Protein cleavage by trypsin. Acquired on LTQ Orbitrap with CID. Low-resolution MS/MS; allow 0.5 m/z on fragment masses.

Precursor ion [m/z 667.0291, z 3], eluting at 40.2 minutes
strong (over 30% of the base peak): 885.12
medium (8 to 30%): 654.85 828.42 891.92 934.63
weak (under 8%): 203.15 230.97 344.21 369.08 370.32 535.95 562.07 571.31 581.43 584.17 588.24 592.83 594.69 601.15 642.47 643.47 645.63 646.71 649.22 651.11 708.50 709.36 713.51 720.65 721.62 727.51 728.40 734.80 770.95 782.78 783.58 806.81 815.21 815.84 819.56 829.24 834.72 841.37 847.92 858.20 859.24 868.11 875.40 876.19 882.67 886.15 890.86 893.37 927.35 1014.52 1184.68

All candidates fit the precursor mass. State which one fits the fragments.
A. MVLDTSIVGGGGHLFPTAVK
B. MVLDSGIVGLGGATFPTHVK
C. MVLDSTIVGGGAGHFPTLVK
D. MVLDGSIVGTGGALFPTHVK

B, sequence MVLDSGIVGLGGATFPTHVK.

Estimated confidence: 99%
Fragment ions: a2 at 203.15, b2 at 230.97, y5 at 581.43, y13++ at 642.47, y15++ at 727.51, y16++ at 770.95, b8 at 815.21, y17++ at 828.42, y18++ at 885.12, y19++ at 934.63